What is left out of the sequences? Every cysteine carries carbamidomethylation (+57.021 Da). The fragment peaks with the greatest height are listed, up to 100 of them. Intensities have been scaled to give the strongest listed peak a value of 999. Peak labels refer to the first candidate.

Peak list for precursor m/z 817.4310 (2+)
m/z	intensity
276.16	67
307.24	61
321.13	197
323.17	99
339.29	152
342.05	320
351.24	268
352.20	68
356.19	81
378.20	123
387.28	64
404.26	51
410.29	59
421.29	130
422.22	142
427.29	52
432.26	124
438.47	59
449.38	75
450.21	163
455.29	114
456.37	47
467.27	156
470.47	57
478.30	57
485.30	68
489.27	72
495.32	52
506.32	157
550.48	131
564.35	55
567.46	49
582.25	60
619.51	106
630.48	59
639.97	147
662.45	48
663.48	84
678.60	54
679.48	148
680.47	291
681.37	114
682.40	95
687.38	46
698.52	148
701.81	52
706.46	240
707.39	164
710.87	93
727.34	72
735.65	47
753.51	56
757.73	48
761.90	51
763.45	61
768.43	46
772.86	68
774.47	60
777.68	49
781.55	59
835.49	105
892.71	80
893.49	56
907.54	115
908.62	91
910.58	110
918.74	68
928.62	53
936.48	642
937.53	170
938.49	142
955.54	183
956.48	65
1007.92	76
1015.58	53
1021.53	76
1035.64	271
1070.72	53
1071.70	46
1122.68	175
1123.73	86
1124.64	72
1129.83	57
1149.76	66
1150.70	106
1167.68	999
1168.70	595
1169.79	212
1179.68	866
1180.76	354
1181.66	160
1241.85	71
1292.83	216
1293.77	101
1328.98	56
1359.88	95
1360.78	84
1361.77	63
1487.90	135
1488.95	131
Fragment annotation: 550.48 is y4, 679.48 is y5 +E, 907.54 is y7 +LD, 1070.72 is y8 +Y, 1167.68 is y9 +P, 339.29 is b3 +[Gln->pyro-Glu]-QKV, 467.27 is b4 +Q, 564.35 is b5 +P, 727.34 is b6 +Y, 955.54 is b8 +LD, 680.47 is b11^2 +EFQ, 1487.90 is b12 +K, 662.45 is y5-NH3, 449.38 is b4-H2O, 450.21 is b4-NH3, 956.48 is b8 iso1, 1168.70 is y9 iso1, 1488.95 is b12 iso1
Candidate: [Gln->pyro-Glu]-QKVQPYLDEFQKK
How sure: confident
Mods: cyclisation to pyroglutamate on the N-terminus | Molecular formula: C76H116N18O22 | Theoretical neutral mass: 1632.8512 Da | Bonds covered: 8 of 12 | Residues the ladder does not order: Q1-V3, L7-D8, F10-Q11

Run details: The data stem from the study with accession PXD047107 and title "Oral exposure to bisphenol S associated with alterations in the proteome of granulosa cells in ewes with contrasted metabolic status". The sample analysed here came from Ovis aries. Sample conditions: strain: Ile-de-France; material: granulosa cells from preovulatory follicles; fraction: gel band 4. Proteolytic enzyme: trypsin. Which instrument? LTQ Orbitrap Velos. Fragments were measured at unit resolution, so match them within 0.5 m/z.